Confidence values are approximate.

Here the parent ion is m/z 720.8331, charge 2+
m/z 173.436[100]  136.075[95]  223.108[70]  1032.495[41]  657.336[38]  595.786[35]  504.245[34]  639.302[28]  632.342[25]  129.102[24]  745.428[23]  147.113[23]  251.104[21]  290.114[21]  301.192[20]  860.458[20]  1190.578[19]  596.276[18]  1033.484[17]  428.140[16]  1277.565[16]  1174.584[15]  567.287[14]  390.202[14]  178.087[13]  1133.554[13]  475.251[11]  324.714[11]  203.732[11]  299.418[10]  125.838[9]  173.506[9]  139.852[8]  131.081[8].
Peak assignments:
mz,ion
147.113,y1
390.202,y3
504.245,y4
632.342,y5
745.428,y6
860.458,y7
1032.495,y9
1133.554,y10
567.287,y10^2
1190.578,y11
595.786,y11^2
639.302,y12^2
251.104,b2
129.102,y1-H2O
290.114,b3-H2O
1033.484,b10-H2O
223.108,a2
136.075,imm. Y
Hits:
1) YSGTGDDLKNNEK - 99%
Theoretical neutral mass: 1439.6529 Da
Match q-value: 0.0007
Observed mass: 1439.652 Da

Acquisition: The sample material stems from Fusobacterium nucleatum subsp. nucleatum ATCC 23726. The study maps the RNA landscape of Fusobacterium nucleatum and tests the regulatory sRNA FoxI by proteomics. Total protein or outer membrane fractions were analysed from bacteria carrying an empty vector, a FoxI overexpression plasmid, or a plasmid expressing the mutant FoxI-3C, with a gel region of interest analysed. The peptides come from proteins digested with trypsin. For these measurements the instrument was Orbitrap Fusion and fragmentation was done by HCD.